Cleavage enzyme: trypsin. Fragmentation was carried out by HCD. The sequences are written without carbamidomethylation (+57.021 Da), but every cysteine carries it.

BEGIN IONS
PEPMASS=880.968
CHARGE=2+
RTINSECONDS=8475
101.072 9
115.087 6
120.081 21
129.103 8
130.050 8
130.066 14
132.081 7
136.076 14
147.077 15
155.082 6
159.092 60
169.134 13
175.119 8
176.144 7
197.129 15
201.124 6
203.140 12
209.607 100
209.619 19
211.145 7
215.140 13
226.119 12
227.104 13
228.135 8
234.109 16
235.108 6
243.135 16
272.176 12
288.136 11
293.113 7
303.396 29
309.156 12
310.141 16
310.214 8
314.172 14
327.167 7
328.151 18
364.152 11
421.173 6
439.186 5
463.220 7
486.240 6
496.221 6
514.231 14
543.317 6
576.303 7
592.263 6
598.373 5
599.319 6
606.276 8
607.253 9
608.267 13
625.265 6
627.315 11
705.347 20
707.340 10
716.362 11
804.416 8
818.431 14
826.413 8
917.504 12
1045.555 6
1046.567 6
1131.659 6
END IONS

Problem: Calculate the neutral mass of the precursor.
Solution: Neutral mass: 1759.921 Da; formula: (m/z − 1.00728) × 2.

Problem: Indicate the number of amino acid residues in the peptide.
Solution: Residues: 15.

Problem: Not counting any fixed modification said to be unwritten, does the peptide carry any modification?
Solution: Modifications to report: none.

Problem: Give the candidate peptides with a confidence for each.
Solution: LEAYEVLVQPETWIA
Reliability: 0.90

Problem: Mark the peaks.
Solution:
* 203.14 = y2
* 716.36 = y6
* 243.14 = b2
* 314.17 = b3
* 606.28 = b5
* 705.35 = b6
* 818.43 = b7
* 917.50 = b8
* 1045.56 = b9
* 826.41 = y7-H2O
* 215.14 = a2
* 310.14 = int. PET-H2O
* 328.15 = int. PET
* 364.15 = int. EAY
* 463.22 = int. AYEV
* 514.23 = int. PETW
* 627.32 = int. PETWI
* 101.07 = imm Q
* 136.08 = imm Y
* 159.09 = imm W
* 1046.57 = b9 M+1

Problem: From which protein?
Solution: RE03883p (Dmel\CG13321, Q7JZZ3), residues 136 to 150.

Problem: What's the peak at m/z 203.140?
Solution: The ion y2 accounts for m/z 203.140: the last 2 residues (IA), charge 1+.